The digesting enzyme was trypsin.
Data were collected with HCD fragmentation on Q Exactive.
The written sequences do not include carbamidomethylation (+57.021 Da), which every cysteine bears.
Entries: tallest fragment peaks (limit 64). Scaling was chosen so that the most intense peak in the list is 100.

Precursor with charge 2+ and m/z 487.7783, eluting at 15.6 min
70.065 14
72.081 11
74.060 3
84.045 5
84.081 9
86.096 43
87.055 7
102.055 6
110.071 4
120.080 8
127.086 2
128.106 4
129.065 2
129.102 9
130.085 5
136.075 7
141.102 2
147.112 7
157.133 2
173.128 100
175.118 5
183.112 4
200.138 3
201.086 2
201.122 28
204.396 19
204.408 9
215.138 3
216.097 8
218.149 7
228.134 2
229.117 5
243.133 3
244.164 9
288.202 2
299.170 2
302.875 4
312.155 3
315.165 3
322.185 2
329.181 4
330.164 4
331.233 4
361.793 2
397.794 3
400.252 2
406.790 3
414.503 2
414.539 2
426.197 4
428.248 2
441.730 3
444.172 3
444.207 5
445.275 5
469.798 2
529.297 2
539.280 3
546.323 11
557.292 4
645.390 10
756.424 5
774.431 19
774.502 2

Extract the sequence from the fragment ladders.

Precursor record: m/z 487.7783 | charge 2+ | neutral mass 973.542 Da.

y ladder, starting at 19.018 for water plus a proton, read from the C-terminus:
y1 147.112: +128.094 = K
y2 218.149: +71.037 = A
y3 331.233: +113.084 = L/I
y4 445.275: +114.042 = N
y5 546.323: +101.048 = T
y6 645.390: +99.067 = V
y7 774.431: +129.041 = E
The whole peptide (MH+) lies 200.12 above the last y ion, matching a mass that would fit L/I + S, or T + V

b fragments, read from the N-terminus, starting with one proton (1.007):
b2 201.122: +200.115 = a mass that would fit L/I + S, or T + V
b3 330.164: +129.042 = E

These singly charged ions give only part of the sequence: [200.115]EVTNLAK. Mass does not tell L from I, so L stands for either.

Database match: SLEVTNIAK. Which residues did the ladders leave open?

200.115: SL, 200.116 by calculation
The peptide's calculated mass is 973.544 Da.

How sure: 0.99
Peak identities: 147.112 y1; 218.149 y2; 331.233 y3; 445.275 y4; 546.323 y5; 645.390 y6; 774.431 y7; 201.122 b2; 330.164 b3; 129.102 y1-H2O; 130.085 y1-NH3; 200.138 y2-H2O; 428.248 y4-NH3; 529.297 y5-NH3; 756.424 y7-H2O; 183.112 b2-H2O; 312.155 b3-H2O; 173.128 a2; 215.138 LE-CO internal; 216.097 TN internal; 228.134 NI internal; 229.117 EV internal; 243.133 LE internal; 299.170 NIA internal; 315.165 VTN internal; 329.181 TNI internal; 444.207 EVTN internal; 72.081 imm(V); 74.060 imm(T); 84.045 imm(E-H2O); 84.081 imm(K-NH3); 86.096 imm(L/I); 87.055 imm(N); 102.055 imm(E)